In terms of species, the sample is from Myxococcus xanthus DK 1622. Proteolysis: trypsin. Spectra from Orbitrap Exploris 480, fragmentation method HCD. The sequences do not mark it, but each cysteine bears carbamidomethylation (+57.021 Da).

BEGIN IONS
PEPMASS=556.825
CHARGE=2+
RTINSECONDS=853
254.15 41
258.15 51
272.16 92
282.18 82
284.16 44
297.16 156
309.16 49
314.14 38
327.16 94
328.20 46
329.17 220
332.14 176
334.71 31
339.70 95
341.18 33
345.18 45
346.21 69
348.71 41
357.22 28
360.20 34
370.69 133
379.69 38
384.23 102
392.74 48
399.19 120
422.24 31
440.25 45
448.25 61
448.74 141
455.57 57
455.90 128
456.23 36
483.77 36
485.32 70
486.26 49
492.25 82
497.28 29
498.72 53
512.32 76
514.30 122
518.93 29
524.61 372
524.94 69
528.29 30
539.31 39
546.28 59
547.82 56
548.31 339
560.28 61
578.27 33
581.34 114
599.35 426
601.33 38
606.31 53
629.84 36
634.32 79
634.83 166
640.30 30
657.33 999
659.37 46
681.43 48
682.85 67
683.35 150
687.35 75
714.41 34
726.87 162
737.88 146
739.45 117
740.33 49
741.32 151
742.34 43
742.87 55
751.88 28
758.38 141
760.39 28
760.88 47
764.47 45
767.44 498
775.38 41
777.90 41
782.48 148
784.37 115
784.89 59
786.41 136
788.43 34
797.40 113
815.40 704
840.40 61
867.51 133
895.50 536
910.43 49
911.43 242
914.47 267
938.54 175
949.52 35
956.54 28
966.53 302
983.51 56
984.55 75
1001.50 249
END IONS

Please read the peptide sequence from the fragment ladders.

For precursor m/z 556.825 and charge 2+: neutral mass 1111.635 Da.

y series, read from the C-terminus, starting from water plus a proton (19.018):
y 346.21: +327.19 = residues not identified by this step
y 514.30: +168.09 = a gap (could be A + P, in either order)
y 601.33: +87.03 = S
y 714.41: +113.08 = L/I
y 956.54: +242.13 = a gap (could be E + L/I, or K + N, in either order)
From the last y ion to the intact peptide (MH+): 156.10 = R

The b-ion series, read from the N-terminus, with a start of 1.007 (one proton):
b 512.32: +511.31 = residues not identified by this step
b 599.35: +87.03 = S
b 767.44: +168.09 = a gap (could be A + P, in either order)
b 895.50: +128.06 = Q
b 966.53: +71.03 = A
Taking water and the last b ion from MH+ leaves 128.10 = K

Result: R(242.13 Da)LS(168.09 Da)QAK, incomplete where a mass is shown. I and L are not distinguished.

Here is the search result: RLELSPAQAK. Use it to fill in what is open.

LE weighs 242.127, for the gap of 242.13.
PA weighs 168.090, for the gap of 168.09.
Total: 1111.635 Da calculated, 1111.635 Da from the precursor.

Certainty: 99%
Peak identities: 895.50 = b_8 | 767.44 = b_7 | 599.35 = b_5 | 548.31 = p-NH3++ | 966.53 = b_9 | 938.54 = y_9-H2O | 297.16 = internal PAQ | 514.30 = y_5 | 739.45 = a_7 | 581.34 = b_5-H2O | 384.23 = b_7++ | 339.70 = b_6-H2O++ | 512.32 = b_4 | 346.21 = y_3 | 448.25 = b_8++ | 547.82 = p-H2O++ | 328.20 = y_3-H2O | 348.71 = b_6++ | 601.33 = y_6 | 483.77 = b_9++ | 949.52 = b_9-NH3 | 714.41 = y_7 | 422.24 = y_8++ | 497.28 = y_5-NH3 | 956.54 = y_9
Probably co-isolated: ISVGTPAENAR, charge 2, m/z 557.80; its peaks: 357.22 = b_4 | 360.20 = y_3 | 560.28 = y_5 | 657.33 = y_6 | 758.38 = y_7 | 815.40 = y_8 | 914.47 = y_9 | 1001.50 = y_10